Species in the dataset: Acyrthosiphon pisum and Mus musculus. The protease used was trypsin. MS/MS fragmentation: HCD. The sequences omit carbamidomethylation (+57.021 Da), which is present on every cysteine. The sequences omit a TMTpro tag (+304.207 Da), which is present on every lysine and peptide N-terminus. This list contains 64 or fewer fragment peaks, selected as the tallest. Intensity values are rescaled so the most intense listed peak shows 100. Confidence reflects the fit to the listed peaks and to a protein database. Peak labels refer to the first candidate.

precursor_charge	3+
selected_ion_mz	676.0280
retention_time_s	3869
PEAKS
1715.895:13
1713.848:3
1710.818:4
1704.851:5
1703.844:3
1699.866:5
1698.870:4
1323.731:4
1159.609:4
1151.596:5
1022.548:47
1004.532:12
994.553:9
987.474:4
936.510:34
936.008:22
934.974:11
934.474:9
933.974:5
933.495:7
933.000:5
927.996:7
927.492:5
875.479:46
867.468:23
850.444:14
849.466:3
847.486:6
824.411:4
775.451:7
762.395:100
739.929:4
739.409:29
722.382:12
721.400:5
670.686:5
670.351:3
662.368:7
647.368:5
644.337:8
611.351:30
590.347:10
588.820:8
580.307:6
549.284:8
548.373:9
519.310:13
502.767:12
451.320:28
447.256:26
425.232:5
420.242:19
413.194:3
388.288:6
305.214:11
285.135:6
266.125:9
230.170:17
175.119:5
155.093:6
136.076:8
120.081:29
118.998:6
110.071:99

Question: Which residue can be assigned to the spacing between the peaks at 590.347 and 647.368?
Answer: Peak-to-peak difference 57.021; matches glycine (G), residue mass 57.021.

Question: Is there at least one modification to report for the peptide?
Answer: No, none to report.

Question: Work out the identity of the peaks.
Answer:
451.320 y(1)+
611.351 y(2)+
739.409 y(3)+
867.468 y(4)+
1004.532 y(5)+
502.767 y(5)++
1151.596 y(6)+
420.242 b(1)+
519.310 b(2)+
590.347 b(3)+
647.368 b(4)+
762.395 b(5)+
875.479 b(6)+
1022.548 b(7)+
1159.609 b(8)+
580.307 b(8)++
644.337 b(9)++
721.400 y(3)-H2O+
722.382 y(3)-NH3+
850.444 y(4)-NH3+
847.486 a(6)+
994.553 a(7)+
670.351 prec-NH3+++
266.125 int(HQ)
285.135 int(FH)
413.194 int(FHQ)
110.071 immonium H
120.081 immonium F
305.214 tag ion
670.686 prec-NH3+++ 13C

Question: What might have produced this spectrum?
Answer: DVAGDIFHQQCK - almost certain

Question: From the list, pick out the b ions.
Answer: b1, b2, b3, b4, b5, b6, b7, b8 and b9.